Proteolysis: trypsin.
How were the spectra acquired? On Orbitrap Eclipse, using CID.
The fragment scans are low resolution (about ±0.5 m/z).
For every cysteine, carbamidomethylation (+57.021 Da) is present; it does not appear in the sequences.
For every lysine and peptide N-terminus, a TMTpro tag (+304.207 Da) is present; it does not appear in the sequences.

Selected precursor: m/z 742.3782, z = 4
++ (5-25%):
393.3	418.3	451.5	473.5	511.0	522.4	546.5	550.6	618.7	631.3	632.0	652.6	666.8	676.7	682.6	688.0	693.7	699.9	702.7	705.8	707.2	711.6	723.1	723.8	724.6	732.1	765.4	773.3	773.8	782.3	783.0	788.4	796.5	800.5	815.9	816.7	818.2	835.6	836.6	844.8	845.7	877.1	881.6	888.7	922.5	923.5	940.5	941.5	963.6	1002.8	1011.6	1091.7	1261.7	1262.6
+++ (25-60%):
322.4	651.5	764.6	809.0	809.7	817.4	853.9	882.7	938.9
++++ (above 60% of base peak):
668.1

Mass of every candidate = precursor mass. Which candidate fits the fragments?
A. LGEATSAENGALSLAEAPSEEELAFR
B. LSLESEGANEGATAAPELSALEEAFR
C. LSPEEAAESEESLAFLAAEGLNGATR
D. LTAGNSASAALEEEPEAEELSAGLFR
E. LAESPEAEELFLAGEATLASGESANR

The answer is B. Matched ions (b and y): 4 for A, 20 for B, 7 for C, 8 for D and 8 for E.

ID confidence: 0.99
Peak identities: 322.4 is y2; 393.3 is y3; 522.4 is y4; 651.5 is y5; 764.6 is y6; 835.6 is y7; 922.5 is y8; 1261.7 is y11; 702.7 is y13 2+; 788.4 is y15 2+; 817.4 is y16 2+; 881.6 is y17 2+; 938.9 is y18 2+; 618.7 is b3; 963.6 is b6; 1091.7 is b8; 668.1 is b10 2+; 853.9 is b15 2+; 809.0 is b14-H2O 2+; 844.8 is b15-H2O 2+; 1002.8 is y20 2+ or b7-H2O; 652.6 is y5 isotope; 765.4 is y6 isotope; 836.6 is y7 isotope; 923.5 is y8 isotope; 1262.6 is y11 isotope